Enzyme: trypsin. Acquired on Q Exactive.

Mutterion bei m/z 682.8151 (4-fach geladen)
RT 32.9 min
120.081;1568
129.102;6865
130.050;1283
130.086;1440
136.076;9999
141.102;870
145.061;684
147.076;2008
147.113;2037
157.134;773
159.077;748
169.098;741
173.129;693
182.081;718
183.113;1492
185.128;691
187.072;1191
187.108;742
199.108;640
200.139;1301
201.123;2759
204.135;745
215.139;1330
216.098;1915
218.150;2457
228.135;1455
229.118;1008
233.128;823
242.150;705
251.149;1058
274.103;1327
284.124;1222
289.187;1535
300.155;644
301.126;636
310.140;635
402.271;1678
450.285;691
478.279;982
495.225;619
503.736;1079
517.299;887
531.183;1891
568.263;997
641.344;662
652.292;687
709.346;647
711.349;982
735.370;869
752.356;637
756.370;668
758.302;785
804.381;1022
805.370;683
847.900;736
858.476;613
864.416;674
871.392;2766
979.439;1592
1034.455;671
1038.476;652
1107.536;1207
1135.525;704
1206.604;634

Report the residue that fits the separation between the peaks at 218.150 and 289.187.
The observed gap, 71.037, agrees with the residue mass of alanine (A), 71.037.

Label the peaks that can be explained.
y1 +K at 147.113; y2 +A at 218.150; y3 +A at 289.187; y4 +L at 402.271; y5 +D at 517.299; y7 +SM at 735.370; y8 +E at 864.416; y9 +D at 979.439; y10 +K at 1107.536; y11 +V at 1206.604; y13(2+) +SQ at 711.349; y15(2+) +GE at 804.381; y16(2+) +S at 847.900; b2 +LN at 228.135; b4 +IH at 478.279; b5 +Y at 641.344; b6 +D at 756.370; b7 +D at 871.392; b8 +Y at 1034.455; y1-18 at 129.102; y1-17 at 130.086; y2-17 at 201.123; a2 at 200.139; a4 at 450.285; int. SG at 145.061; int. LA-28 at 157.134; int. GE-28 at 159.077; int. LA at 185.128; int. GE at 187.072; int. SQ at 216.098; int. DL at 229.118; int. IH at 251.149; int. SGE at 274.103; int. DLA at 300.155; int. HYDD at 531.183; immonium Y at 136.076

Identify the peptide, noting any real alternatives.
LNIHYDDYSGESQVKDESMDLAAK
Conf.: 99%

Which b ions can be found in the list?
b2, b4, b5, b6, b7 and b8.

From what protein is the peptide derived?
arginine--tRNA ligase (AA0117_g4860, A0A177DCL7, Alternaria alternata), residues 317 to 340.

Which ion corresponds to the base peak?
m/z: 136.076 | Ion: immonium Y | Description: the immonium ion of tyrosine

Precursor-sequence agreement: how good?
That is an error of -0.8 ppm, since the calculated m/z is 682.8156.